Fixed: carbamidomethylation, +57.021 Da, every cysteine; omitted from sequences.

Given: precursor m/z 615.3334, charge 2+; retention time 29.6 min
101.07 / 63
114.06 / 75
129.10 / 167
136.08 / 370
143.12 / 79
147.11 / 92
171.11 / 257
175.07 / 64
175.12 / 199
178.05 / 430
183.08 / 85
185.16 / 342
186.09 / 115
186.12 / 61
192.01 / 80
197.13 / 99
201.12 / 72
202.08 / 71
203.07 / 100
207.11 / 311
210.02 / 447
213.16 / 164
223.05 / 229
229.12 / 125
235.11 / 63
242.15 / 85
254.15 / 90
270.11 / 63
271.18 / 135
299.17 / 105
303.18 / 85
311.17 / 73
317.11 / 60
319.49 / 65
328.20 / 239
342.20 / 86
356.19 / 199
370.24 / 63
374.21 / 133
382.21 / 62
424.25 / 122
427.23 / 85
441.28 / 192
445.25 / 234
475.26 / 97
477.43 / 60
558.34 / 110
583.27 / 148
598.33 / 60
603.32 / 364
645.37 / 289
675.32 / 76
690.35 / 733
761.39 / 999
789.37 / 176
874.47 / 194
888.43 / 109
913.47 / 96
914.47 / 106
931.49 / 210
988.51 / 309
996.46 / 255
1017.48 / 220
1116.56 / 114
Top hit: LGAGGLASGATAQR
Probability correct: 99%
Alternatives: none
PTMs: none | Calculated monoisotopic mass: 1228.6524 Da | Precursor mass error: -0.1 ppm | Share of listed intensity explained: 44% | Backbone bonds with an ion: 12 of 13 | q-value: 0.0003
Peak identities: 101.07 immonium Q; 143.12 a2; 171.11 b2; 175.12 y1; 186.09 int GAG; 242.15 b3; 271.18 a4; 299.17 b4; 303.18 y2; 328.20 a5; 356.19 b5; 374.21 y3; 475.26 y4; 603.32 y6; 690.35 y7; 761.39 y8; 874.47 y9; 913.47 y10-18; 914.47 y10-17; 931.49 y10; 988.51 y11; 1116.56 y13

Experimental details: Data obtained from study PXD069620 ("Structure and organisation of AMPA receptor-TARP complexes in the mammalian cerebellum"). In terms of species, the sample is from Sus scrofa domesticus. Synaptosomes were solubilised in digitonin or LMNG, with optional anti-GluA2 pre-depletion, then GluA4 complexes were purified by nanobody. Eluates were reduced, alkylated and trypsin-digested, then desalted on stage tips. Nano-LC C18 Q Exactive Plus DDA top15; MaxQuant LFQ/iBAQ. Sample conditions: material: cerebellar synaptosome AMPA receptor complexes; treatment: GluA4 nanobody (Nb74) pull-down. Proteolytic enzyme: trypsin. Measured on Q Exactive Plus (HCD).